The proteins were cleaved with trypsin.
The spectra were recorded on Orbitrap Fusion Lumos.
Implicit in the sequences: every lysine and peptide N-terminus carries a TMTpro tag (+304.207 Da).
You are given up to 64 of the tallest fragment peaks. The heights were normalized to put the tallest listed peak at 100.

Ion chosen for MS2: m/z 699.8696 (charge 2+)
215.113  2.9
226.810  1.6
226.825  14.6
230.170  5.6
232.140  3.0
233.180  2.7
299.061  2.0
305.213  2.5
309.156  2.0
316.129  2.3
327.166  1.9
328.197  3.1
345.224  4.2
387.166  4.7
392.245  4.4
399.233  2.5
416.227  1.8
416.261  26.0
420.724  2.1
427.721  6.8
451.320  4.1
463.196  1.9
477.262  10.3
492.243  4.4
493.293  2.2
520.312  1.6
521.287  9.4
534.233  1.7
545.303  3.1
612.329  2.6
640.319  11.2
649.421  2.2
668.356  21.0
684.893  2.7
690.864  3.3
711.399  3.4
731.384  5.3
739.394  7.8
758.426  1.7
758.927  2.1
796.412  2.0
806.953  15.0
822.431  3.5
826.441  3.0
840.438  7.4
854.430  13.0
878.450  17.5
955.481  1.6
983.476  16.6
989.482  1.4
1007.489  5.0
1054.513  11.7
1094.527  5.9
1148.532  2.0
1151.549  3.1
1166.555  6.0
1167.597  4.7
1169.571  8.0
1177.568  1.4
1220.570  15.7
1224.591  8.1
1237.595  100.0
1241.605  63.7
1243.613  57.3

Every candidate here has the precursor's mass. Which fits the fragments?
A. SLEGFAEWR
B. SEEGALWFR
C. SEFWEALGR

C
For the b and y ions, the match counts are 2 for A, 4 for B and 14 for C.

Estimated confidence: 99%
Marked peaks:
- 232.140: y2
- 345.224: y3
- 416.261: y4
- 545.303: y5
- 731.384: y6
- 878.450: y7
- 1007.489: y8
- 392.245: b1
- 521.287: b2
- 668.356: b3
- 854.430: b4
- 983.476: b5
- 1054.513: b6
- 1167.597: b7
- 215.113: y2-17
- 328.197: y3-17
- 399.233: y4-17
- 989.482: y8-18
- 493.293: a2
- 826.441: a4
- 955.481: a5
- 690.864: p-18^2
- 387.166: WEA internal
- 463.196: EFW internal
- 534.233: FWEA internal
- 305.213: intact tag